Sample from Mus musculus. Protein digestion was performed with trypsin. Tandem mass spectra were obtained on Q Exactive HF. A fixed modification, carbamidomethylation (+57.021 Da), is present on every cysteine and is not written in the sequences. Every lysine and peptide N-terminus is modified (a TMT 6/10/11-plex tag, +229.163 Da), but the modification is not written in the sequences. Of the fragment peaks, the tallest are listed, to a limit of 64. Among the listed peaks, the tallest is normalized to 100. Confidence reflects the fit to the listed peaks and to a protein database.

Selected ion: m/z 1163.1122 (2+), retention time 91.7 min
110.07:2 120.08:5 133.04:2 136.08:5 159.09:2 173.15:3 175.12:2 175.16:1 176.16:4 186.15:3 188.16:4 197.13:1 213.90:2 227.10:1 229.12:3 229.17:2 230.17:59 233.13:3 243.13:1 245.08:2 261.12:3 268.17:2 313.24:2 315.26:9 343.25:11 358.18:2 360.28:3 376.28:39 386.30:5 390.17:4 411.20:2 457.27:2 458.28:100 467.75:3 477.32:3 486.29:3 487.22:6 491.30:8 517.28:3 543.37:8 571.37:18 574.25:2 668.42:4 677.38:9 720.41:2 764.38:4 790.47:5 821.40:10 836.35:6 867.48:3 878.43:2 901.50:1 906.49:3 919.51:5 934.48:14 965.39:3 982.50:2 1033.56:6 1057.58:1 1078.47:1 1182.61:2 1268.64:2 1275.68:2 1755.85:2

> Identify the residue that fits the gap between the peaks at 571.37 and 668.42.
A residue mass of 97.05, that of proline (P), matches the observed gap of 97.05.

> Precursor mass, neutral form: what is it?
Take the m/z, subtract 1.00728, multiply what remains by 2, and you get 2324.210 Da.

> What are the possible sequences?
1. LDLPPYESFDELWDK: 0.99

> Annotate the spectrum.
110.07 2 ?
120.08 5 immonium F
133.04 2 ?
136.08 5 immonium Y
159.09 2 immonium W
173.15 3 ?
175.12 2 ?
175.16 1 ?
176.16 4 ?
186.15 3 ?
188.16 4 ?
197.13 1 ?
213.90 2 ?
227.10 1 ?
229.12 3 internal-DL
229.17 2 ?
230.17 59 tag ion
233.13 3 internal-PY-CO
243.13 1 internal-EL
245.08 2 internal-DE
261.12 3 internal-PY
268.17 2 ?
313.24 2 ?
315.26 9 a1
343.25 11 b1
358.18 2 internal-PPY
360.28 3 ?
376.28 39 y1
386.30 5 ?
390.17 4 internal-PYE
411.20 2 ?
457.27 2 ?
458.28 100 b2
467.75 3 ?
477.32 3 ?
486.29 3 ?
487.22 6 internal-PPYE
491.30 8 y2
517.28 3 ?
543.37 8 a3
571.37 18 b3
574.25 2 internal-PPYES
668.42 4 b4
677.38 9 y3
720.41 2 ?
764.38 4 ?
790.47 5 y4
821.40 10 ?
836.35 6 ?
867.48 3 ?
878.43 2 ?
901.50 1 y5-H2O
906.49 3 ?
919.51 5 y5
934.48 14 ?
965.39 3 ?
982.50 2 ?
1033.56 6 ?
1057.58 1 b7
1078.47 1 ?
1182.61 2 ?
1268.64 2 y8
1275.68 2 ?
1755.85 2 ?

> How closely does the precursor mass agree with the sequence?
The calculated value is m/z 1163.1064, and the resulting error is +5.0 ppm.

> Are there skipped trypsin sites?
Count: 0.

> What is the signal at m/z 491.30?
m/z 491.30 = y2; the last 2 residues (DK), charge 1+.